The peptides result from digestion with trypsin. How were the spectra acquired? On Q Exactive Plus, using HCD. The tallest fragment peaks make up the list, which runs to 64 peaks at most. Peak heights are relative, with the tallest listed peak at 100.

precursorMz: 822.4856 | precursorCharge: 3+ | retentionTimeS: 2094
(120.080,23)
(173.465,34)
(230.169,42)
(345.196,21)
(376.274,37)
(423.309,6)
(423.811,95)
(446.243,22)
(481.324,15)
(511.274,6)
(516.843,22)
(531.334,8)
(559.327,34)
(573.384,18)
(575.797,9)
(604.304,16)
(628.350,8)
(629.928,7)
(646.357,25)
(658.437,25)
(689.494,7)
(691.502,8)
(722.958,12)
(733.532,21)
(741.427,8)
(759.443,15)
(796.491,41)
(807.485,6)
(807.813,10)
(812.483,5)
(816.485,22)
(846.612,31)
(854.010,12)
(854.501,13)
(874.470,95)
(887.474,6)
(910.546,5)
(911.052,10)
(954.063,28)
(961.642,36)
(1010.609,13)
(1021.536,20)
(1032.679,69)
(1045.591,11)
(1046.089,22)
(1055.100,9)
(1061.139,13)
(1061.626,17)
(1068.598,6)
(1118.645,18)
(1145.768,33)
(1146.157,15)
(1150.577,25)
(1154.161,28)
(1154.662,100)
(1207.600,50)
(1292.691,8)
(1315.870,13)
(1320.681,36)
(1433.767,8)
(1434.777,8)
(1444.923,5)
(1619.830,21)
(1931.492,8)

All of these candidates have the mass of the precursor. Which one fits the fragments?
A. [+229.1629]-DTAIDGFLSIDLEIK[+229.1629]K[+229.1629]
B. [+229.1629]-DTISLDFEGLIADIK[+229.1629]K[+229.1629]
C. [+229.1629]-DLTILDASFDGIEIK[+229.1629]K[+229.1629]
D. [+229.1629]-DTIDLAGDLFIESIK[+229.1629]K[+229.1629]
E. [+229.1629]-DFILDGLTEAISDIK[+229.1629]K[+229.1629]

The answer is B. b and y ions with a match: 10 for A, 32 for B, 13 for C, 12 for D and 10 for E.

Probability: 99%
Fragment assignments:
120.08,Imm-F
230.17,whole tag
345.20,b1
376.27,y1
423.81,y3(2+)
446.24,b2
481.32,y4(2+)
516.84,y5(2+)
531.33,a3
559.33,b3
573.38,y6(2+)
628.35,b4-H2O
629.93,y7(2+)
646.36,b4
658.44,y8(2+)
722.96,y9(2+)
733.53,y2
741.43,b5-H2O
759.44,b5
796.49,y10(2+)
816.49,precursor-H2O(3+)
846.61,y3
854.01,y11(2+)
874.47,b6
910.55,y12(2+)
911.05,y12(2+) isotope
954.06,y13(2+)
961.64,y4
1010.61,y14(2+)
1021.54,b7
1032.68,y5
1045.59,b15(2+)
1046.09,b15(2+) isotope
1145.77,y6
1150.58,b8
1207.60,b9
1292.69,a10
1315.87,y8
1320.68,b10
1433.77,b11
1434.78,b11 isotope
1619.83,b13